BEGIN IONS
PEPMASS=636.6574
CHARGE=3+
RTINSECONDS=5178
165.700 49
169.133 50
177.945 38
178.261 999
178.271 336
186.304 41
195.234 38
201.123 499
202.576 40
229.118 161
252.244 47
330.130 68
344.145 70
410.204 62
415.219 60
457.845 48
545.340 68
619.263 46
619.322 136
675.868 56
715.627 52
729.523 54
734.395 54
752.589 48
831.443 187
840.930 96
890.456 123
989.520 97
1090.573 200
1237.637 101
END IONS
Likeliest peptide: DLVDDIFTVTEDEIKR, very likely
Modified residues: none; Formula: C83H134N20O31; Monoisotopic mass: 1906.9524 Da; Matched intensity: 40%; Protein: Serine racemase (SRR, A0A096P2C1); Residues: 254-269
Explained peaks:
a2+	201.123
b2+	229.118
int VDD	330.130
int DDI	344.145
y4+	545.340
y10++	619.322
y11++	675.868
y7+	890.456
y8+	989.520
y9+	1090.573
y10+	1237.637

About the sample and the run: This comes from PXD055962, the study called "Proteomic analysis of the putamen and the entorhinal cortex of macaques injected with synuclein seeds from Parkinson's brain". Recorded for this sample: organism: Papio (baboon). The peptides result from digestion with trypsin. Which instrument and fragmentation? Orbitrap Fusion Lumos and HCD.